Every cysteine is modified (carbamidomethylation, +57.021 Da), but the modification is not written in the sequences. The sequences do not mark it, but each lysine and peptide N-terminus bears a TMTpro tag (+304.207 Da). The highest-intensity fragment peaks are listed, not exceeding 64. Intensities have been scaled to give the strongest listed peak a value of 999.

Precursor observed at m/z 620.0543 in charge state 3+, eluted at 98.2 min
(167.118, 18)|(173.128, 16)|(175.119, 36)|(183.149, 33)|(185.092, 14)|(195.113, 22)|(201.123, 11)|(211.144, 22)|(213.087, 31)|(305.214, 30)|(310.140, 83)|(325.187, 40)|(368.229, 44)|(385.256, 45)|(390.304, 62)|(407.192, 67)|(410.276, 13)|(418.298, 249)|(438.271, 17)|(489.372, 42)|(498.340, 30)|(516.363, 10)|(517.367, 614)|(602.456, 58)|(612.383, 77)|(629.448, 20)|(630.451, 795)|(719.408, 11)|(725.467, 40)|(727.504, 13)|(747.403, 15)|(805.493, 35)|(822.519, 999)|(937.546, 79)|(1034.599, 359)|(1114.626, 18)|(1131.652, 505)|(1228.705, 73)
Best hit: LVLPPPDPLNLPLR (99%)
Modifications: only the fixed ones | Molecular formula: C82[13C]7H149N19[15N]2O21 | Monoisotopic mass: 1857.1412 Da | Error: -0.1 ppm | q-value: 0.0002 | From protein: SKI2 subunit of superkiller complex (Skic2, A0ABK0KVJ4) | Organism: Rattus norvegicus | Precursor neutral mass: 1857.141 Da
Peak identities:
(167.118, 18) <PP-CO internal>|(173.128, 16) <n/a>|(175.119, 36) <y1>|(183.149, 33) <LP-CO internal>|(185.092, 14) <PD-CO internal>|(195.113, 22) <PP internal>|(201.123, 11) <n/a>|(211.144, 22) <LP internal>|(213.087, 31) <PD internal>|(305.214, 30) <tag ion>|(310.140, 83) <PPD internal>|(325.187, 40) <PLN internal>|(368.229, 44) <y3-NH3>|(385.256, 45) <y3>|(390.304, 62) <a1>|(407.192, 67) <PPPD internal>|(410.276, 13) <n/a>|(418.298, 249) <b1>|(438.271, 17) <PLNL internal>|(489.372, 42) <a2>|(498.340, 30) <y4>|(516.363, 10) <n/a>|(517.367, 614) <b2>|(602.456, 58) <a3>|(612.383, 77) <y5>|(629.448, 20) <n/a>|(630.451, 795) <b3>|(719.408, 11) <n/a>|(725.467, 40) <y6>|(727.504, 13) <b4>|(747.403, 15) <n/a>|(805.493, 35) <y7-NH3>|(822.519, 999) <y7>|(937.546, 79) <y8>|(1034.599, 359) <y9>|(1114.626, 18) <y10-NH3>|(1131.652, 505) <y10>|(1228.705, 73) <y11>

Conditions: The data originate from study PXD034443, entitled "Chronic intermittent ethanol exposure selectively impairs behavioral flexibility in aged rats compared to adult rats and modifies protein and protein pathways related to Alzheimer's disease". Source organism: Rattus norvegicus. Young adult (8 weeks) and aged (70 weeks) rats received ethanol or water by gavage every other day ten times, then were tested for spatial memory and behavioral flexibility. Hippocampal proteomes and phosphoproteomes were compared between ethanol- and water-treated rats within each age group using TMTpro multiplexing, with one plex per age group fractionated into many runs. The sample: material: hippocampus; time: young adult (8 weeks old at start); tmt mix: ethanol gavage and water gavage rats; fraction: 16. Enzymatic digestion was performed using trypsin. Note that the instrument was Q Exactive HF.